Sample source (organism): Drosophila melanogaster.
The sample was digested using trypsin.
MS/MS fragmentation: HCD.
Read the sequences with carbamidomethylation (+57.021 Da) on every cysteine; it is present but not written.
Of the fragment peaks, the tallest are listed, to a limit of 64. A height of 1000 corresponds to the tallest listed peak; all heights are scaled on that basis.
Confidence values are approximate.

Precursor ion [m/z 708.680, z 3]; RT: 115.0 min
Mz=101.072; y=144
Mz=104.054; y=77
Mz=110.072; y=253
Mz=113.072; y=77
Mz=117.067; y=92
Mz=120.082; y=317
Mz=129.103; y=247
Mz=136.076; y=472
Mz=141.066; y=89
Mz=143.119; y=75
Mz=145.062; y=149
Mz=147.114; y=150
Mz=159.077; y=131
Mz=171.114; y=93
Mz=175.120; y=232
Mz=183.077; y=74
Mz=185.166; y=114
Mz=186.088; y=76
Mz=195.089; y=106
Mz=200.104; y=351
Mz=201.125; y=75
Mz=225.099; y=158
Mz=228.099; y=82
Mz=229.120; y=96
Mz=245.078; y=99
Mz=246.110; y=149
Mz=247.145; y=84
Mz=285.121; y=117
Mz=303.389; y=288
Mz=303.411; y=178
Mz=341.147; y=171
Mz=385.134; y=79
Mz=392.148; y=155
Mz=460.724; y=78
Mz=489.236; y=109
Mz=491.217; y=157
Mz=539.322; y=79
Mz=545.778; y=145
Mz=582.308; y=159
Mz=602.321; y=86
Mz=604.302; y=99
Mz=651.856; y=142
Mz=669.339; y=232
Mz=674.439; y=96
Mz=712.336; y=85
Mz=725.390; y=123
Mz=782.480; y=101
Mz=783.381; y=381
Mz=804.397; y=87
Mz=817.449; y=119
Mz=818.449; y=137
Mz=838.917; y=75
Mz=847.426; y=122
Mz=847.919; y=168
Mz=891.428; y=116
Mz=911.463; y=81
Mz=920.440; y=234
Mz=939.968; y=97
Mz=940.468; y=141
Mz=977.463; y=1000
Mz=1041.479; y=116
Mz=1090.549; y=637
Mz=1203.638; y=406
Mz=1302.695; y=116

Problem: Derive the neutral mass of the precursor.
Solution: 2123.018 Da, found by subtracting 1.00728 from the m/z and multiplying the difference by 3.

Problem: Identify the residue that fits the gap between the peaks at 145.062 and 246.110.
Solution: Observed difference: 101.048. Matching residue: threonine (T). Residue mass: 101.048.

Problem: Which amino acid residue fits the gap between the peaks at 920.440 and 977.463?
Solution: Subtraction gives 57.023, which matches the residue mass of glycine (G) (57.021).

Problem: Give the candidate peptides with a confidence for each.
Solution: SGTGQDEFVIIGHNSPFYR
Match probability: 99%

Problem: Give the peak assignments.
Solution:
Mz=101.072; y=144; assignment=immonium Q
Mz=104.054; y=77; assignment=unassigned
Mz=110.072; y=253; assignment=immonium H
Mz=113.072; y=77; assignment=unassigned
Mz=117.067; y=92; assignment=a2+
Mz=120.082; y=317; assignment=immonium F
Mz=129.103; y=247; assignment=unassigned
Mz=136.076; y=472; assignment=immonium Y
Mz=141.066; y=89; assignment=internal-GT-H2O
Mz=143.119; y=75; assignment=internal-IG-CO
Mz=145.062; y=149; assignment=b2+
Mz=147.114; y=150; assignment=unassigned
Mz=159.077; y=131; assignment=internal-GT
Mz=171.114; y=93; assignment=internal-IG
Mz=175.120; y=232; assignment=y1+
Mz=183.077; y=74; assignment=unassigned
Mz=185.166; y=114; assignment=unassigned
Mz=186.088; y=76; assignment=internal-GQ
Mz=195.089; y=106; assignment=internal-GH
Mz=200.104; y=351; assignment=unassigned
Mz=201.125; y=75; assignment=unassigned
Mz=225.099; y=158; assignment=unassigned
Mz=228.099; y=82; assignment=b3-H2O+
Mz=229.120; y=96; assignment=unassigned
Mz=245.078; y=99; assignment=internal-DE
Mz=246.110; y=149; assignment=b3+
Mz=247.145; y=84; assignment=internal-FV
Mz=285.121; y=117; assignment=b4-H2O+
Mz=303.389; y=288; assignment=unassigned
Mz=303.411; y=178; assignment=unassigned
Mz=341.147; y=171; assignment=unassigned
Mz=385.134; y=79; assignment=unassigned
Mz=392.148; y=155; assignment=internal-DEF
Mz=460.724; y=78; assignment=y7++
Mz=489.236; y=109; assignment=y8++
Mz=491.217; y=157; assignment=internal-DEFV
Mz=539.322; y=79; assignment=unassigned
Mz=545.778; y=145; assignment=y9++
Mz=582.308; y=159; assignment=y4+
Mz=602.321; y=86; assignment=y10++
Mz=604.302; y=99; assignment=unassigned
Mz=651.856; y=142; assignment=y11++
Mz=669.339; y=232; assignment=y5+
Mz=674.439; y=96; assignment=unassigned
Mz=712.336; y=85; assignment=unassigned
Mz=725.390; y=123; assignment=y12++
Mz=782.480; y=101; assignment=unassigned
Mz=783.381; y=381; assignment=y6+
Mz=804.397; y=87; assignment=unassigned
Mz=817.449; y=119; assignment=unassigned
Mz=818.449; y=137; assignment=unassigned
Mz=838.917; y=75; assignment=y14-NH3++
Mz=847.426; y=122; assignment=y14++
Mz=847.919; y=168; assignment=unassigned
Mz=891.428; y=116; assignment=unassigned
Mz=911.463; y=81; assignment=y15++
Mz=920.440; y=234; assignment=y7+
Mz=939.968; y=97; assignment=y16++
Mz=940.468; y=141; assignment=y16++ isotope
Mz=977.463; y=1000; assignment=y8+
Mz=1041.479; y=116; assignment=unassigned
Mz=1090.549; y=637; assignment=y9+
Mz=1203.638; y=406; assignment=y10+
Mz=1302.695; y=116; assignment=y11+

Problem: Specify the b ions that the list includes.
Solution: b2 and b3.

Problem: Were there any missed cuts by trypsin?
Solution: No site was missed.